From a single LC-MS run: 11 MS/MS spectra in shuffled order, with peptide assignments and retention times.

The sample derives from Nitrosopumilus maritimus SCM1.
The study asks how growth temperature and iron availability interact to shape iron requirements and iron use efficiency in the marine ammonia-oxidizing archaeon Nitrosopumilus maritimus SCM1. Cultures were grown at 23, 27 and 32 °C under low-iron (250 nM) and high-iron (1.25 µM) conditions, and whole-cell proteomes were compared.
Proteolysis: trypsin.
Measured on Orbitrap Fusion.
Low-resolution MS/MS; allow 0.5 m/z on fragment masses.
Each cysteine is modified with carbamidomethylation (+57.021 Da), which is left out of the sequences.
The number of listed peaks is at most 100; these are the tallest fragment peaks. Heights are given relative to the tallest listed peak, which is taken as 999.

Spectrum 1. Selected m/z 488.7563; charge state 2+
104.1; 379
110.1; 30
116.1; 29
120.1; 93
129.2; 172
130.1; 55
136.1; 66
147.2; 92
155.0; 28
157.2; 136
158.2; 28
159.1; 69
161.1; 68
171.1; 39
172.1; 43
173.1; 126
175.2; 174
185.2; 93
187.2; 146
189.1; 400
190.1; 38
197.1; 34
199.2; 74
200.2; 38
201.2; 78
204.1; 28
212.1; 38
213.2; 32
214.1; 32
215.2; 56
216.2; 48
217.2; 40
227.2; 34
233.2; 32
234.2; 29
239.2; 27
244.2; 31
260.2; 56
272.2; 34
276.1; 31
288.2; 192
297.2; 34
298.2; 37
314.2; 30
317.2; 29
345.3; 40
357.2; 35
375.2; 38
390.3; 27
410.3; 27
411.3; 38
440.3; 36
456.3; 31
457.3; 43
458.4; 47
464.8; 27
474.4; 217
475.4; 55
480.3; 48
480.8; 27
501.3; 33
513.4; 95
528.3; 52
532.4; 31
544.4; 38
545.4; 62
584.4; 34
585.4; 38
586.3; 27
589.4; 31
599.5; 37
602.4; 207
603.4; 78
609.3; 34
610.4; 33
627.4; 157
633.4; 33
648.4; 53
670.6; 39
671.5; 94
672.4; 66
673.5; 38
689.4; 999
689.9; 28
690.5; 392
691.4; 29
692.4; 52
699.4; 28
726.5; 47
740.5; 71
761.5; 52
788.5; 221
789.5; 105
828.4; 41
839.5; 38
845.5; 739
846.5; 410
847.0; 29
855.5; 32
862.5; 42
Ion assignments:
y1	175.2
y3	474.4
y4	602.4
y5	689.4
y6	788.5
y7	845.5
b2	189.1
b4	375.2
y1-H2O	157.2
y3-H2O	456.3
y3-NH3	457.3
y4-NH3	585.4
b2-H2O	171.1
b4-H2O	357.2
a2	161.1
a3	260.2
y2 or b3	288.2
Imm-W	159.1
y3 iso1	475.4
y4 iso1	603.4
y6 iso1	789.5
y7 iso1	846.5
Candidate sequences:
1) MGVSQWIR (confident)
RT: 26.6 min

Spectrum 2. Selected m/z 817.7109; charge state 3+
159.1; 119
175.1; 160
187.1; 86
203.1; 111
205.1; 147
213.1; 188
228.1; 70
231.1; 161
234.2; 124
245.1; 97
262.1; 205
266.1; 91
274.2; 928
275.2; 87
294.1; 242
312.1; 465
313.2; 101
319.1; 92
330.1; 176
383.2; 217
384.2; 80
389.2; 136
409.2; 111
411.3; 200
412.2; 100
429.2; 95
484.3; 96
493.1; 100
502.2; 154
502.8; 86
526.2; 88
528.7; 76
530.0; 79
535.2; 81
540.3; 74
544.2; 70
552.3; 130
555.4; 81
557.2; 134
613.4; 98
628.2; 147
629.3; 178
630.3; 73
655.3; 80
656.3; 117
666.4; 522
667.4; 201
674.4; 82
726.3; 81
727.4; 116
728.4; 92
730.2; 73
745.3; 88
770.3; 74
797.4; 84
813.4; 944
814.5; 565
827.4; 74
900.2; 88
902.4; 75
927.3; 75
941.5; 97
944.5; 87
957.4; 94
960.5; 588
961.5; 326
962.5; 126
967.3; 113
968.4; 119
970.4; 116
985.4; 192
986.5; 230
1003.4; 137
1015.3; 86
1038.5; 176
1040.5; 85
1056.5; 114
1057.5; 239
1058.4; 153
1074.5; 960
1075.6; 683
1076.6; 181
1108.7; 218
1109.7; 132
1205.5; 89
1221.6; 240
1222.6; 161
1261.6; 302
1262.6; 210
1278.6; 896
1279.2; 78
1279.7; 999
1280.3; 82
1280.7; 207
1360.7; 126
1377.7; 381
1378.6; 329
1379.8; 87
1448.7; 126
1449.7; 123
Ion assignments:
y1	175.1
y2	274.2
y3	389.2
y4	552.3
y5	666.4
y6	813.4
y7	960.5
y9	1221.6
y10	1278.6
y11	1377.7
y12	1448.7
b2	231.1
b3	330.1
b4	429.2
b5	544.2
b8	902.4
b9	1003.4
y8-NH3	1057.5
y10-NH3	1261.6
b2-H2O	213.1
b3-H2O	312.1
b4-H2O	411.3
b7-H2O	770.3
b9-H2O	985.4
b9-NH3	986.5
b17-H2O(2+)	941.5
a2	203.1
b10-H2O or y8-H2O	1056.5
y8 or b10	1074.5
y11-NH3 or b13-NH3	1360.7
y5 iso1	667.4
y6 iso1	814.5
y7 iso1	961.5
y8-NH3 iso1	1058.4
y9 iso1	1222.6
y10-NH3 iso1	1262.6
y11 iso1	1378.6
y12 iso1	1449.7
Candidate sequences:
1) ETVVDEDNTAVGFNFFNYDVR (confident)
RT: 48.0 min

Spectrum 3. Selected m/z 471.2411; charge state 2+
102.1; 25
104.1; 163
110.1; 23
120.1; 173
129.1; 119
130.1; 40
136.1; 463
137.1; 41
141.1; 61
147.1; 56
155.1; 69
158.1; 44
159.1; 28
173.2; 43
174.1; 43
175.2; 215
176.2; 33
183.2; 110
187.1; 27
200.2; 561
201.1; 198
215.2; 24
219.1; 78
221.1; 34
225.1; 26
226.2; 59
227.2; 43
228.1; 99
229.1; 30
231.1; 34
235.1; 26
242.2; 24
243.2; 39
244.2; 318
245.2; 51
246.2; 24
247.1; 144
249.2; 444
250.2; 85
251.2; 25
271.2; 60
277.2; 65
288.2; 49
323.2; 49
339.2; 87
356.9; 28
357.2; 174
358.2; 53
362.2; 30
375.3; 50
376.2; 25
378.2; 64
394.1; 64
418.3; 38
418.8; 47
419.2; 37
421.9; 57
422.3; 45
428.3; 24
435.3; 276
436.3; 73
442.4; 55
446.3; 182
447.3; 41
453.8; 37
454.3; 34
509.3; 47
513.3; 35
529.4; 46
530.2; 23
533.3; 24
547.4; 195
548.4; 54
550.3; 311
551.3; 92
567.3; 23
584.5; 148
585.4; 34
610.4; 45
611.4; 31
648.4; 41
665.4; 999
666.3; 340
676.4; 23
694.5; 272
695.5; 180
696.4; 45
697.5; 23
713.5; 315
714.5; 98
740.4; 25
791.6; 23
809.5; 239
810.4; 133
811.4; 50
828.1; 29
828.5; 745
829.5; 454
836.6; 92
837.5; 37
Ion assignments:
y1	175.2
y2	288.2
y3	435.3
y4	550.3
y5	665.4
y6	828.5
b2	277.2
y1-NH3	158.1
y2-NH3	271.2
y3-NH3	418.3
y4-NH3	533.3
y5-NH3	648.4
a2	249.2
Imm-F	120.1
Imm-Y	136.1
y3 iso1	436.3
y4 iso1	551.3
y5 iso1	666.3
y6 iso1	829.5
Candidate sequences:
1) IYDDFIR (confident)
RT: 24.2 min

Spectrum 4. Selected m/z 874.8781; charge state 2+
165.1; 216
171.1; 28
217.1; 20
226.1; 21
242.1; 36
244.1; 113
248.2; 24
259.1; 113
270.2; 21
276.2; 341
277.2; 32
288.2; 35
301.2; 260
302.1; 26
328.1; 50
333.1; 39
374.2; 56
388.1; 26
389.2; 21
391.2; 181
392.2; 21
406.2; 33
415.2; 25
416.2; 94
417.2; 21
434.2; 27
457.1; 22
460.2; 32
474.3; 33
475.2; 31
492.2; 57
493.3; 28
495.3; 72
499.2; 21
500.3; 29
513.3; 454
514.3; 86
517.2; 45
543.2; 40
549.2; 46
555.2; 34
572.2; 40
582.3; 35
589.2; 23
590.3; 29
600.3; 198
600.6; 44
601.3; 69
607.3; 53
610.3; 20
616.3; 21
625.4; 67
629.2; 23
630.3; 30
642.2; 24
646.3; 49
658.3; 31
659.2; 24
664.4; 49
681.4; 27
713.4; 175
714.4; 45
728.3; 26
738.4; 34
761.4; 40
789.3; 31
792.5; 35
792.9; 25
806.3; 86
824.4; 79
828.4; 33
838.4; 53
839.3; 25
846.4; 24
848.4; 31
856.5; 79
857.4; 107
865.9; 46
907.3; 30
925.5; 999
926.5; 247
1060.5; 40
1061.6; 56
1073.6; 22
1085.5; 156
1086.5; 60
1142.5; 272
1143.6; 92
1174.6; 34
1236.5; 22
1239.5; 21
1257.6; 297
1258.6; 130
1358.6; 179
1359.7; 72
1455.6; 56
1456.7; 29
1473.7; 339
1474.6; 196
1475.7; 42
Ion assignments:
y2	244.1
y3	301.2
y4	416.2
y5	513.3
y6	600.3
y7	713.4
y8	828.4
y9	925.5
y10	1085.5
y10(2+)	543.2
y11	1142.5
y12	1257.6
y13	1358.6
y14	1473.7
b2	276.2
b3	391.2
b4	492.2
b5	607.3
b6	664.4
b7	824.4
b11	1236.5
y2-H2O	226.1
y5-H2O	495.3
y6-H2O	582.3
y12-H2O	1239.5
y14-H2O	1455.6
b2-NH3	259.1
b3-NH3	374.2
b4-H2O	474.3
b5-H2O	589.2
b5-NH3	590.3
b6-H2O	646.3
b7-H2O	806.3
a2	248.2
precursor-H2O(2+)	865.9
b3 iso1	392.2
y4 iso1	417.2
y5 iso1	514.3
y7 iso1	714.4
y9 iso1	926.5
y10 iso1	1086.5
y11 iso1	1143.6
y12 iso1	1258.6
y13 iso1	1359.7
y14 iso1	1474.6
Candidate sequences:
1) FQDTDGCPDLSPDGPK (confident)
RT: 15.2 min

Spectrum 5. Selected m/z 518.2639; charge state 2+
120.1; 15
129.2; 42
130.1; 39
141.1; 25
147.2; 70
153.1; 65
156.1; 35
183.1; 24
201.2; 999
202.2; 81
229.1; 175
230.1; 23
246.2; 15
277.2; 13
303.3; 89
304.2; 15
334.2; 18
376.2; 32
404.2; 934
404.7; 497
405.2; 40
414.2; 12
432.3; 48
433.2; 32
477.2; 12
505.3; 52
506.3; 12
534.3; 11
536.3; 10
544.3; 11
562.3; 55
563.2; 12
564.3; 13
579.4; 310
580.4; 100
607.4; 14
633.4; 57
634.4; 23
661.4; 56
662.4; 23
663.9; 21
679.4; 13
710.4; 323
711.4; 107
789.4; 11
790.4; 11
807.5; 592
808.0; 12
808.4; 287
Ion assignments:
y1	147.2
y3	303.3
y4	432.3
y5	579.4
y6	710.4
y7	807.5
y7(2+)	404.2
b2	229.1
y1-H2O	129.2
y5-NH3	562.3
a2	201.2
y5-NH3 iso1	563.2
y5 iso1	580.4
y6 iso1	711.4
Candidate sequences:
1) DIPMFEGVK (confident)
RT: 30.7 min

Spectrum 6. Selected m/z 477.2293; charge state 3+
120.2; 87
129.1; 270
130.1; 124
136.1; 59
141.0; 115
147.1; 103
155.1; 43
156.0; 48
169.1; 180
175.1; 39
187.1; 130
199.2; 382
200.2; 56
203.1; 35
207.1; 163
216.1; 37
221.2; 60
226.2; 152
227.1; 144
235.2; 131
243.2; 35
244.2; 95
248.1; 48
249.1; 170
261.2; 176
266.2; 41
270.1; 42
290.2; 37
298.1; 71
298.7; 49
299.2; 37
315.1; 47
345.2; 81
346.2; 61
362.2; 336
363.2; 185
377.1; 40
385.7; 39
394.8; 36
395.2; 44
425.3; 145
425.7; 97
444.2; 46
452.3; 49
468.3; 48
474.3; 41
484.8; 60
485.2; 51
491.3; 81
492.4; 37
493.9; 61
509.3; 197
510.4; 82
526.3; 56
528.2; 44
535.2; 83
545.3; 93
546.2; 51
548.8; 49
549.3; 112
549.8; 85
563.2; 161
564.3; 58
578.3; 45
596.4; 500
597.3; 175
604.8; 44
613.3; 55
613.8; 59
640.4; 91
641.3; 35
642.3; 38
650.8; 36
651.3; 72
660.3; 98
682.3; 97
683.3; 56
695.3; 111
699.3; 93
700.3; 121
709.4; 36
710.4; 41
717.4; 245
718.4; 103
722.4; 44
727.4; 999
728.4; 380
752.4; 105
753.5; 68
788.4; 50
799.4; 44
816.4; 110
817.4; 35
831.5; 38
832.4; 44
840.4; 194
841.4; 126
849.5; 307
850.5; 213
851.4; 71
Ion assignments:
y1	147.1
y2	261.2
y3	362.2
y4	509.3
y5	596.4
y6	695.3
y7	752.4
y8	849.5
y8(2+)	425.3
y9(2+)	493.9
y12(2+)	650.8
b2	187.1
b4	444.2
y1-H2O	129.1
y2-H2O	243.2
y2-NH3	244.2
y4-H2O	491.3
y5-H2O	578.3
b2-H2O	169.1
b3-H2O	298.1
b5-H2O	563.2
b6-H2O	660.3
b7-H2O	717.4
b8-H2O	816.4
Imm-F	120.2
y4 iso1	510.4
y5 iso1	597.3
b7-H2O iso1	718.4
y8 iso1	850.5
Candidate sequences:
1) EGEQHPGVSFTNK (confident)
RT: 7.9 min

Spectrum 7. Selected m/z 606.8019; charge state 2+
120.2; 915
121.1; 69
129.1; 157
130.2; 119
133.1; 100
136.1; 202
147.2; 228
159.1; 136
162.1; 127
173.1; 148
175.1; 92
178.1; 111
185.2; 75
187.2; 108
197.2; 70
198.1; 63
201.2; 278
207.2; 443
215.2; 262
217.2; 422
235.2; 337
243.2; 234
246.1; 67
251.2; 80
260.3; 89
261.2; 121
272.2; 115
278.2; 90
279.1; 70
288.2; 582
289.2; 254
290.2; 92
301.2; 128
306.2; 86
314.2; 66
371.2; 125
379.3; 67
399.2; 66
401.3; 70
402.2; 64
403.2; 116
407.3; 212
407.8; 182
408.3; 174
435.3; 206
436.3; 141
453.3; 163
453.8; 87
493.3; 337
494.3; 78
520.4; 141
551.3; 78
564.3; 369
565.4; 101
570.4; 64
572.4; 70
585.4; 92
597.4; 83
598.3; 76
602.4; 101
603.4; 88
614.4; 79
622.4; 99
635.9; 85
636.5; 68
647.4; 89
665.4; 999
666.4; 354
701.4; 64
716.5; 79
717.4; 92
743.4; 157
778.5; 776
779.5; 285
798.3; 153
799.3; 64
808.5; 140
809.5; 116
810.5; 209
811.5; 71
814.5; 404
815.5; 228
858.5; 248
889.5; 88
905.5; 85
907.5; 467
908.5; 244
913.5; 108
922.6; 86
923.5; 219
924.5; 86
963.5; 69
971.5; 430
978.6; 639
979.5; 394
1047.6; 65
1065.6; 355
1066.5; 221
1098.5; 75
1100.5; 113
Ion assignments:
y1	147.2
y3	379.3
y4	436.3
y5	493.3
y6	564.3
y7	665.4
y8	778.5
y9	907.5
y10	978.6
y11	1065.6
b2	235.2
b3	306.2
b4	435.3
y1-H2O	129.1
y2-H2O	260.3
y2-NH3	261.2
y7-H2O	647.4
y9-H2O	889.5
y11-H2O	1047.6
b2-H2O	217.2
b3-H2O	288.2
a2	207.2
a4	407.3
a5	520.4
y2 or a3	278.2
y5 iso1	494.3
y6 iso1	565.4
y7 iso1	666.4
y8 iso1	779.5
y9 iso1	908.5
y10 iso1	979.5
Candidate sequences:
1) FSAEITAGGTMK (confident)
RT: 29.9 min

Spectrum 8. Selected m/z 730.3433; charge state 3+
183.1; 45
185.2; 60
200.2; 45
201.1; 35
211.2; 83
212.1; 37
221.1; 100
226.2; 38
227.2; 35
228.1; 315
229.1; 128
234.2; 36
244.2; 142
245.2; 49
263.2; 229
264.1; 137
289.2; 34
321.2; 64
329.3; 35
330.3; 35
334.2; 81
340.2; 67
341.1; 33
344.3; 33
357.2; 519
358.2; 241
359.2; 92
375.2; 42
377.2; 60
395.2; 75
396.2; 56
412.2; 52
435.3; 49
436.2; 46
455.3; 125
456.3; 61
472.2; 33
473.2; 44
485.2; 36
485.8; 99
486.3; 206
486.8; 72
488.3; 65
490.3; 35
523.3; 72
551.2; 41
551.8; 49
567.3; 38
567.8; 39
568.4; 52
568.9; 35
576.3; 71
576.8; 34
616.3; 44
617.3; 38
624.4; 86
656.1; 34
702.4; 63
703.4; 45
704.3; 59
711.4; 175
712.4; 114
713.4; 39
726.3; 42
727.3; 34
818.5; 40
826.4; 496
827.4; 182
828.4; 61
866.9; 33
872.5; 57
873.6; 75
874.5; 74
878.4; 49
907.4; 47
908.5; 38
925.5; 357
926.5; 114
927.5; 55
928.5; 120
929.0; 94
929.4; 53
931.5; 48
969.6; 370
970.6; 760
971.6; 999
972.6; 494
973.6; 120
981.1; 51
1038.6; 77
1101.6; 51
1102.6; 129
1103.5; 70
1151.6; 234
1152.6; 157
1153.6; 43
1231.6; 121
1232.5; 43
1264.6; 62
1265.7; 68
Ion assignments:
y2	234.2
y3	321.2
y5	523.3
y6	624.4
y7	711.4
y8	826.4
y9	925.5
y10	1038.6
y18(2+)	928.5
b2	221.1
b3	334.2
b4	435.3
b11	1151.6
b12	1264.6
b19-H2O(2+)	969.6
y8 iso1	827.4
y9 iso1	926.5
b11 iso1	1152.6
Candidate sequences:
1) YGLTGGKEESEIVDSTSDSSK (confident)
RT: 18.3 min

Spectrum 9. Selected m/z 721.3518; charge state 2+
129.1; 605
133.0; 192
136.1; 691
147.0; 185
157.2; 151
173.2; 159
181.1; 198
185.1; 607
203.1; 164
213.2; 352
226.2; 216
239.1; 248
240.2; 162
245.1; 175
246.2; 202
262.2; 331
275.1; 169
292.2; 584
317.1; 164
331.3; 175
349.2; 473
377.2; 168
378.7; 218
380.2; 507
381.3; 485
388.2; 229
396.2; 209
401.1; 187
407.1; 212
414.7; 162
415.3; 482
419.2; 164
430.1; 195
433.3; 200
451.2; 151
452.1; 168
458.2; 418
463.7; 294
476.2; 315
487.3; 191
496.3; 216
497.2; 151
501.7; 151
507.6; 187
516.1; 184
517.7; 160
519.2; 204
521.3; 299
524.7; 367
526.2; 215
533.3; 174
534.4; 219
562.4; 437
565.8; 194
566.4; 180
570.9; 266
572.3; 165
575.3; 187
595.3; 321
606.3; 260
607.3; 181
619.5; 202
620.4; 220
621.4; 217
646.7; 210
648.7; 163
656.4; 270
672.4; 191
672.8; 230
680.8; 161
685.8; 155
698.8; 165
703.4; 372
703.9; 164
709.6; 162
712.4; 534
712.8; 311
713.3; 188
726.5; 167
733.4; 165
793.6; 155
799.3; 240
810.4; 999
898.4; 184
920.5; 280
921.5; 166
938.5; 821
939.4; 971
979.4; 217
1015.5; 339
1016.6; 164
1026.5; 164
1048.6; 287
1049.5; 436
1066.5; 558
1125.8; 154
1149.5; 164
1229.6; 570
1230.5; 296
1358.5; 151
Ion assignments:
y2	262.2
y3	377.2
y8	810.4
y9	938.5
y10	1066.5
y11	1229.6
b2	213.2
y1-H2O	157.2
b4-NH3	487.3
a2	185.1
precursor-H2O(2+)	712.4
Imm-Y	136.1
y11 iso1	1230.5
Candidate sequences:
1) VIYQQSGTSTDSR (confident)
RT: 6.7 min

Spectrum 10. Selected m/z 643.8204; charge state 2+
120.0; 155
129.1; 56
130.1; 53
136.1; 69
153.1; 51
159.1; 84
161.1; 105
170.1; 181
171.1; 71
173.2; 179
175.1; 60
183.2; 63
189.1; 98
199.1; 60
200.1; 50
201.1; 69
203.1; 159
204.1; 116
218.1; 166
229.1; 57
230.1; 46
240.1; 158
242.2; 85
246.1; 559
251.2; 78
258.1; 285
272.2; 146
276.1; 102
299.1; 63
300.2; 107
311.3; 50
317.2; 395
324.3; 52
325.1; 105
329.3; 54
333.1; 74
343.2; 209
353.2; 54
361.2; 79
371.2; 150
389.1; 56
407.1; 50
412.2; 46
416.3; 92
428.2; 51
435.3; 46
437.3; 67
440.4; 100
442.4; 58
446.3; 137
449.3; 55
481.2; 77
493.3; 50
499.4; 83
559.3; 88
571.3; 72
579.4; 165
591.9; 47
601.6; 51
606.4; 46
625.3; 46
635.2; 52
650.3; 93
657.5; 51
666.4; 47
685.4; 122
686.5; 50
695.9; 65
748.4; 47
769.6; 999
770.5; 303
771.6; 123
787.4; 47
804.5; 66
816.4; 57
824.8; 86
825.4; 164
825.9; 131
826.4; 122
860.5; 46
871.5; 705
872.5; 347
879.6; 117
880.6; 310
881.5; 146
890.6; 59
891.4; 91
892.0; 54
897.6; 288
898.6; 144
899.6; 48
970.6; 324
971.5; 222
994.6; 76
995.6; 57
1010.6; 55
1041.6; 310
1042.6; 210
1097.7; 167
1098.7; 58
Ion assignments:
y1	175.1
y2	272.2
y3	343.2
y4	442.4
y5	571.3
y6	685.4
y7	871.5
y8	970.6
y9	1041.6
b2	246.1
b3	317.2
b4	416.3
y3-H2O	325.1
b2-NH3	229.1
b3-H2O	299.1
b3-NH3	300.2
a2	218.1
Imm-W	159.1
y6 iso1	686.5
y7 iso1	872.5
y8 iso1	971.5
y9 iso1	1042.6
Candidate sequences:
1) NMAVWNEVAPR (confident)
RT: 27.3 min

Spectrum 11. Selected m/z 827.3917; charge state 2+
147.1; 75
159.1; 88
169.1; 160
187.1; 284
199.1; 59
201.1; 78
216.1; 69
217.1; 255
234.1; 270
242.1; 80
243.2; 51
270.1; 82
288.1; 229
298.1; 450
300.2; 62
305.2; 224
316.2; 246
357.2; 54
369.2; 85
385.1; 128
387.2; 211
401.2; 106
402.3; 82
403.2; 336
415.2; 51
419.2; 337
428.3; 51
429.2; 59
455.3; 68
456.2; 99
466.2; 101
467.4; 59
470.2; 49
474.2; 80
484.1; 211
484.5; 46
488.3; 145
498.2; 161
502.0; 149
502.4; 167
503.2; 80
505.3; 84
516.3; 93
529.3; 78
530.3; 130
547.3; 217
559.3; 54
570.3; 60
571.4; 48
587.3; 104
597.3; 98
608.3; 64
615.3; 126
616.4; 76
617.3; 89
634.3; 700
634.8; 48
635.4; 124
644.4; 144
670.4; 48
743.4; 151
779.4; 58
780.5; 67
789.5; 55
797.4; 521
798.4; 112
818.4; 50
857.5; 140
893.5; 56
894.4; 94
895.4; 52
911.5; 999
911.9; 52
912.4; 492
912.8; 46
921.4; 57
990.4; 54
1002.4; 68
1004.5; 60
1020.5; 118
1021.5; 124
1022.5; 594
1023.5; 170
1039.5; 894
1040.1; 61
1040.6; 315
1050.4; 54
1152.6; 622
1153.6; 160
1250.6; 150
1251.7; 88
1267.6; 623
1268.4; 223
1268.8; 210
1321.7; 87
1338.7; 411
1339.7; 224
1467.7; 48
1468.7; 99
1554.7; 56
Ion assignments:
y1	147.1
y2	234.1
y3	305.2
y4	419.2
y5	547.3
y6	634.3
y7	797.4
y8	911.5
y8(2+)	456.2
y9	1039.5
y10	1152.6
y11	1267.6
y12	1338.7
y13	1467.7
y14	1554.7
b2	187.1
b3	316.2
b4	387.2
b6	615.3
b7	743.4
b8	857.5
b9	1020.5
y2-H2O	216.1
y2-NH3	217.1
y4-H2O	401.2
y5-H2O	529.3
y5-NH3	530.3
y6-NH3	617.3
y7-H2O	779.4
y7-NH3	780.5
y8-H2O	893.5
y8-NH3	894.4
y9-H2O	1021.5
y9-NH3	1022.5
y11-NH3	1250.6
b2-H2O	169.1
b3-H2O	298.1
b4-H2O	369.2
b5-H2O	484.1
b6-H2O	597.3
b9-H2O	1002.4
a2	159.1
a5	474.2
a6	587.3
a3 or y3-NH3	288.1
y12-NH3 or a12	1321.7
precursor-H2O(2+)	818.4
y7 iso1	798.4
y8-NH3 iso1	895.4
y9-NH3 iso1	1023.5
y10 iso1	1153.6
y11-NH3 iso1	1251.7
y11 iso1	1268.4
y12 iso1	1339.7
Candidate sequences:
1) VSEADLQNYSQNASK (confident)
RT: 14.5 min